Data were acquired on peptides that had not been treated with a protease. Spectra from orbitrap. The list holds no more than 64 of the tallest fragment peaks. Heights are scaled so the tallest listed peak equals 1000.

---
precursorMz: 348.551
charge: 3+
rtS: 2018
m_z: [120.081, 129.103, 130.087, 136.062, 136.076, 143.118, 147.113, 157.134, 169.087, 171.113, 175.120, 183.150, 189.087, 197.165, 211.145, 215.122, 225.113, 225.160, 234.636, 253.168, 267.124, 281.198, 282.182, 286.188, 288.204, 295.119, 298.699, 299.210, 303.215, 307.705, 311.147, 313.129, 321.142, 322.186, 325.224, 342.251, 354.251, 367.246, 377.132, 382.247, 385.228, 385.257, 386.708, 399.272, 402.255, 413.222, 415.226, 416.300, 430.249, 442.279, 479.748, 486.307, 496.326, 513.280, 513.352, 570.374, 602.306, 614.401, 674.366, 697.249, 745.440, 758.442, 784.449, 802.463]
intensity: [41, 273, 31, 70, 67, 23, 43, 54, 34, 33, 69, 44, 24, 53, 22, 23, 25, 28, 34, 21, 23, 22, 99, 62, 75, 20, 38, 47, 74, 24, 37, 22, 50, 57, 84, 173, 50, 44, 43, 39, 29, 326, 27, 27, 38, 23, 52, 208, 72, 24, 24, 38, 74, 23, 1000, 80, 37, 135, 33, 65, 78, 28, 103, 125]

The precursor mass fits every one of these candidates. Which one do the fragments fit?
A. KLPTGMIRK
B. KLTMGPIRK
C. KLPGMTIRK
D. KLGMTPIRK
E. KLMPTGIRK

Option D: KLGMTPIRK. Matched b and y ions: 4 for A, 6 for B, 4 for C, 10 for D and 4 for E.

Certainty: confident
Marked peaks:
m/z 147.113: y1+
m/z 303.215: y2+
m/z 416.300: y3+
m/z 513.352: y4+
m/z 614.401: y5+
m/z 307.705: y5++
m/z 745.440: y6+
m/z 802.463: y7+
m/z 299.210: b3+
m/z 430.249: b4+
m/z 129.103: y1-H2O+
m/z 130.087: y1-NH3+
m/z 286.188: y2-NH3+
m/z 399.272: y3-NH3+
m/z 496.326: y4-NH3+
m/z 298.699: y5-H2O++
m/z 784.449: y7-H2O+
m/z 225.160: b2-NH3+
m/z 281.198: b3-H2O+
m/z 282.182: b3-NH3+
m/z 413.222: b4-NH3+
m/z 402.255: a4+
m/z 143.118: internal LG-CO
m/z 171.113: internal LG
m/z 183.150: internal PI-CO
m/z 211.145: internal PI
m/z 367.246: internal PIR